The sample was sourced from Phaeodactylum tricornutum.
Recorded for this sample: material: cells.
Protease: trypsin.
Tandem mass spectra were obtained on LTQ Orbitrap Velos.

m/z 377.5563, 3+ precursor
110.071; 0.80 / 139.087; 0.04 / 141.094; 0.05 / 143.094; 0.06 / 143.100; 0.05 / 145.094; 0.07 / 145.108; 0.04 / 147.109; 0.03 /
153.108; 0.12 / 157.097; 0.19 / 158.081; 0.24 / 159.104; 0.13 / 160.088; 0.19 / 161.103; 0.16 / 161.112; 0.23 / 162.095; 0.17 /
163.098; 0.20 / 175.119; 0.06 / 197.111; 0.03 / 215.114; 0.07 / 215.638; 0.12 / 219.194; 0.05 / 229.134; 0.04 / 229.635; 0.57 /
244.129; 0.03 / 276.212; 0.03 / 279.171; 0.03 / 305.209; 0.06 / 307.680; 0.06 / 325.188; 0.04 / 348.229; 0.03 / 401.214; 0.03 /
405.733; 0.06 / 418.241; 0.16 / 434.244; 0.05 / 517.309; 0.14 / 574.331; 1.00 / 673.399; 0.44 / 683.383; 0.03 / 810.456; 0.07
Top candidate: [iTRAQ8plex]-H[Oxidation]VGVSVRG
Match probability: 90%
Monoisotopic mass: 1129.6511 Da; Mass error: -3.5 ppm; Intensity explained: 59%; Source protein: Superoxide dismutase (PTTT1_LOCUS13902, A0A8J9S3M0); Taxon: Phaeodactylum tricornutum; Observed mass: 1129.647 Da
Fragment annotation:
ion	m/z
y6	574.331
H immonium	110.071
b1++	229.635
y7	673.399
int VG	157.097
y4	418.241
y5	517.309
y2-NH3	215.114
b3++	307.680
b2++	279.171
int GVS	244.129
y4-NH3	401.214